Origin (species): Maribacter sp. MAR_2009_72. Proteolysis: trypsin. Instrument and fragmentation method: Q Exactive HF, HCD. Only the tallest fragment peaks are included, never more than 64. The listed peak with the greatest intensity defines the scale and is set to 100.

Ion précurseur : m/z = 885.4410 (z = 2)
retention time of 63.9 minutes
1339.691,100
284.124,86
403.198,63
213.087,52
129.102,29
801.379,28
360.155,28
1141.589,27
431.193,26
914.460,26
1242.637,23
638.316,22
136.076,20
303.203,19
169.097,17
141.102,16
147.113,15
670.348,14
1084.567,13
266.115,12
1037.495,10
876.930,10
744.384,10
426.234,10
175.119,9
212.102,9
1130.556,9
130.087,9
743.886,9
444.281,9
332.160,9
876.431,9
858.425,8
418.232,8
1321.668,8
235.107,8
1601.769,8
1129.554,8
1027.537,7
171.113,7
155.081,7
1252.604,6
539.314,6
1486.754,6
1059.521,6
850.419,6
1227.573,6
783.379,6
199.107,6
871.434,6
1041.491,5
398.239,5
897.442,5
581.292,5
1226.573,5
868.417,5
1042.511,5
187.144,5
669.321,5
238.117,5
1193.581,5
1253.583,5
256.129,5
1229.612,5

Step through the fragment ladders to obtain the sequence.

Precursor m/z 885.4410 at 2+ works out to 1768.867 Da neutral mass.

From the C-terminus, the y series, with water plus one proton (19.018) as its origin:
y1 147.113: +128.095 = K
y? 303.203: +156.090 = a mass that would fit R, or G + V
y? 418.232: +115.029 = D
y? 581.292: +163.060 = Y
y? 638.316: +57.024 = G
y? 801.379: +163.063 = Y
y? 914.460: +113.081 = L/I
y? 1027.537: +113.077 = L/I
y? 1084.567: +57.030 = G
y? 1141.589: +57.022 = G
y? 1242.637: +101.048 = T
y? 1339.691: +97.054 = P
y? 1486.754: +147.063 = F
From the end of the y ladder to the whole peptide (MH+): 283.12 = a mass that would fit P + W

From the N-terminus, the b series, with one proton (1.007) as its origin:
b2 169.097: +168.090 = a mass that would fit A + P
b3 284.124: +115.027 = D
b4 431.193: +147.069 = F

Putting the steps together: {168.090}DFPTGGLLYGYD{156.090}K. This is not a full sequence. Mass does not tell L from I, so L stands for either.

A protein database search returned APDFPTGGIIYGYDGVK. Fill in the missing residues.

The gap of 168.090 is AP, calculated 168.090.
The gap of 156.090 is GV, calculated 156.090.
Calculated mass 1768.867 Da; observed 1768.867 Da.

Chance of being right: 0.99
Annotation:
129.10  y1-H2O
130.09  y1-NH3
136.08  Y immonium
141.10  a2
147.11  y1
169.10  b2
171.11  internal-GI
199.11  internal-PT
213.09  internal-PD
256.13  a3
266.12  b3-H2O
284.12  b3
303.20  y3
360.16  internal-PDF
403.20  a4
418.23  y4
426.23  internal-PTGGI
431.19  b4
581.29  y5
638.32  y6
670.35  y13++
743.89  y14++
744.38  y14++ isotope
801.38  y7
876.43  precursor-H2O++
876.93  precursor-NH3++
897.44  y8-NH3
914.46  y8
1027.54  y9
1084.57  y10
1141.59  y11
1242.64  y12
1321.67  y13-H2O
1339.69  y13
1486.75  y14